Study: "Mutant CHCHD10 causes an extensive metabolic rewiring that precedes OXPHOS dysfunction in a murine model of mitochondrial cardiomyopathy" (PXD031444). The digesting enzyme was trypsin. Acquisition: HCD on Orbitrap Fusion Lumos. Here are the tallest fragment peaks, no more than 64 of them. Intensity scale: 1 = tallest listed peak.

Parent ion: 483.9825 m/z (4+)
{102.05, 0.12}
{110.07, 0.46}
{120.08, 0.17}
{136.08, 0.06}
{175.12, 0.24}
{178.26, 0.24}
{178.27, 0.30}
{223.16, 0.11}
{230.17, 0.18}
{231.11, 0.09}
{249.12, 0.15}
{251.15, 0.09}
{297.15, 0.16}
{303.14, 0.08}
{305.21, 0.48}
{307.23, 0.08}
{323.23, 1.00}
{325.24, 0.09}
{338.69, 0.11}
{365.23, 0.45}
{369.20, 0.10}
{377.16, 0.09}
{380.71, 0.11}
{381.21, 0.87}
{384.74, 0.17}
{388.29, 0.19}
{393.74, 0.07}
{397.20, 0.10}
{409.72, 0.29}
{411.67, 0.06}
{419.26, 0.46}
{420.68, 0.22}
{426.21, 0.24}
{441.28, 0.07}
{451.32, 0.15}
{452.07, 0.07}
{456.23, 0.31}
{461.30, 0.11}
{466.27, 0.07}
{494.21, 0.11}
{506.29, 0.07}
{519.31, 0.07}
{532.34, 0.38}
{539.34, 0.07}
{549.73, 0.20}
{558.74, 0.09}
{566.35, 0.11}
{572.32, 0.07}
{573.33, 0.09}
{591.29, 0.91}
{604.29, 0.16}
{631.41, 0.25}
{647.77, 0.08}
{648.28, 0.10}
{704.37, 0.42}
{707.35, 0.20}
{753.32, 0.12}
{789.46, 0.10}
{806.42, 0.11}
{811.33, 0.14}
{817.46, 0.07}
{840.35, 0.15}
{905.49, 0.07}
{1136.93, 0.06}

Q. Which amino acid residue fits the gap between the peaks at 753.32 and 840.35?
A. The match is serine (S): gap 87.03, residue mass 87.03.

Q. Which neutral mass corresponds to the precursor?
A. That works out to 1931.901 Da: (m/z − 1.00728) × 4.

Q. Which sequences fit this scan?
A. YRVGDLLEFSC[Carbamidomethyl]HSGHR [99%]

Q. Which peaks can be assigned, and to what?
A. 175.12 y1, 369.20 y3, 456.23 y4, 297.15 y5 2+, 753.32 y6, 377.16 y6 2+, 840.35 y7, 420.68 y7 2+, 494.21 y8 2+, 558.74 y9 2+, 591.29 b5, 704.37 b6, 817.46 b7, 411.67 y7-H2O 2+, 549.73 y9-H2O 2+, 303.14 b2-NH3, 789.46 a7, 102.05 imm(E), 110.07 imm(H), 120.08 imm(F), 136.08 imm(Y)

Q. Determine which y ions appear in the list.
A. y1, y3, y4, y5, y6, y7, y8 and y9.

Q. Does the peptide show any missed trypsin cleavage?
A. missed=1; after R2.

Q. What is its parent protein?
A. Complement factor H (Cfh, P06909), residues 587 to 602.